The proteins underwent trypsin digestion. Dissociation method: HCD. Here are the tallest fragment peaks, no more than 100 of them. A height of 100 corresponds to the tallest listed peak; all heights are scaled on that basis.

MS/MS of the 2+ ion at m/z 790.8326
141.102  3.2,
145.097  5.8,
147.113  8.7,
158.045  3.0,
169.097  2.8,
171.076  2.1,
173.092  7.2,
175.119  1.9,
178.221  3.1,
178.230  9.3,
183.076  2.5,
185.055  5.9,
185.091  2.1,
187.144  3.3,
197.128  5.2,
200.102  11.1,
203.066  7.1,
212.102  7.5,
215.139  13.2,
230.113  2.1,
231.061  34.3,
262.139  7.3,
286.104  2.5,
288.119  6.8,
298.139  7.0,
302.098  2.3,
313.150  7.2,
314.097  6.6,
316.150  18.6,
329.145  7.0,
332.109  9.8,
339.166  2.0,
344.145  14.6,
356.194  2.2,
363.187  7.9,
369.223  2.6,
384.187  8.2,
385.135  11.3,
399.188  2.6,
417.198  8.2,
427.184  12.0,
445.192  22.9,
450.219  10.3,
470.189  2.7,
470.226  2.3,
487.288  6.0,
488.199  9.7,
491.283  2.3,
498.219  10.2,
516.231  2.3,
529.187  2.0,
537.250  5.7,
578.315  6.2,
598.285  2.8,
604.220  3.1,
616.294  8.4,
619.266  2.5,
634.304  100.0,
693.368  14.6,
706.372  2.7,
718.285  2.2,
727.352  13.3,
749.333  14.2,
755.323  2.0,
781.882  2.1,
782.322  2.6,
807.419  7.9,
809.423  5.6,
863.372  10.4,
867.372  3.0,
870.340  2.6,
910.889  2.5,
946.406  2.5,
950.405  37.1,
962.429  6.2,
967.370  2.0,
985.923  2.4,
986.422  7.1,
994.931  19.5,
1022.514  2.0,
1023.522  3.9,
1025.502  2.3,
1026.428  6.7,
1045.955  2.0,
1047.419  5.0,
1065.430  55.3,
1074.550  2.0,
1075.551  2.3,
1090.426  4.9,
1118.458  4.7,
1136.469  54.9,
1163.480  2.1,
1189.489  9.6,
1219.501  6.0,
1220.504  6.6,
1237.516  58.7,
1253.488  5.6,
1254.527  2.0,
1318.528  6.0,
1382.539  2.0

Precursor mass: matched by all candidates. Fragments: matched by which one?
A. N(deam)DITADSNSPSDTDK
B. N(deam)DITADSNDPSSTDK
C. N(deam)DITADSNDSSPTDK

N(deam)DITADSNDPSSTDK, option B. Looking at matched b and y ions, we get 15 for A, 18 for B and 16 for C.

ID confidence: 0.98
Labelled peaks: 145.097 = int. TA-CO, 147.113 = y_1, 173.092 = int. TA, 185.091 = int. PS, 187.144 = int. IT-CO, 197.128 = int. IT-H2O, 203.066 = a_2, 215.139 = int. IT, 231.061 = b_2, 262.139 = y_2, 288.119 = int. TAD, 316.150 = a_3, 344.145 = b_3, 363.187 = y_3, 417.198 = a_4, 427.184 = b_4-H2O, 445.192 = b_4, 450.219 = y_4, 488.199 = int. PSSTD, 498.219 = b_5-H2O, 516.231 = b_5, 537.250 = y_5, 616.294 = y_6-H2O, 619.266 = y_12++, 634.304 = y_6, 718.285 = b_7, 749.333 = y_7, 782.322 = p-NH3++, 863.372 = y_8, 950.405 = y_9, 1047.419 = y_10-H2O, 1065.430 = y_10, 1118.458 = y_11-H2O, 1136.469 = y_11, 1219.501 = y_12-H2O, 1220.504 = y_12-H2O M+1, 1237.516 = y_12